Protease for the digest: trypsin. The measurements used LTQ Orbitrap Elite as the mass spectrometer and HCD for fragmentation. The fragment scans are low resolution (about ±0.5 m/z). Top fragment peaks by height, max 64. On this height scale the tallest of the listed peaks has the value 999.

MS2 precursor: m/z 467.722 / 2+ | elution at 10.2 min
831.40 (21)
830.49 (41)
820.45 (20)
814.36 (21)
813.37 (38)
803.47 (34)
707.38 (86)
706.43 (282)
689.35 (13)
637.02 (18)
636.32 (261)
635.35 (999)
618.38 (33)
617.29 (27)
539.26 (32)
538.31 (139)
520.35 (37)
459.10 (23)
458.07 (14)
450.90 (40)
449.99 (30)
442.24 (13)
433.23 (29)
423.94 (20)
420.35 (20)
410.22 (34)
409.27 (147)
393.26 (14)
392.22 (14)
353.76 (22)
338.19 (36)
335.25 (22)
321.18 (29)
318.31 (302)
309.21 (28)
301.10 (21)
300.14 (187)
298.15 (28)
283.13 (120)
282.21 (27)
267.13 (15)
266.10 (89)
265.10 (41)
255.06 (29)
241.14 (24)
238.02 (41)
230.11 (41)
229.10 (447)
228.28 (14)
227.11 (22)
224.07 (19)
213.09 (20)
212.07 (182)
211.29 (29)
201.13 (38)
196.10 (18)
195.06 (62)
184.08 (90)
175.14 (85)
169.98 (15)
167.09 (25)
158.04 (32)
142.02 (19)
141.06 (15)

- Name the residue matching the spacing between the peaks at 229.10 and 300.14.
  The spacing comes out at 71.04. That corresponds to alanine (A), residue mass 71.04.

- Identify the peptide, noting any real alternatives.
  NNAPEAYR
Confidence in the match: 99%
Close rivals: -

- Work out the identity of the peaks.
  175.14 -> y1, 338.19 -> y2, 409.27 -> y3, 538.31 -> y4, 635.35 -> y5, 318.31 -> y5(2+), 706.43 -> y6, 353.76 -> y6(2+), 820.45 -> y7, 229.10 -> b2, 300.14 -> b3, 158.04 -> y1-NH3, 321.18 -> y2-NH3, 520.35 -> y4-H2O, 617.29 -> y5-H2O, 618.38 -> y5-NH3, 803.47 -> y7-NH3, 212.07 -> b2-NH3, 282.21 -> b3-H2O, 283.13 -> b3-NH3, 201.13 -> a2, 410.22 -> y3 M+1, 539.26 -> y4 M+1, 636.32 -> y5 M+1, 707.38 -> y6 M+1

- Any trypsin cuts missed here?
  None.

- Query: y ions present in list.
  y1, y2, y3, y4, y5, y6 and y7.

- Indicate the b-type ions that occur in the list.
  b2 and b3.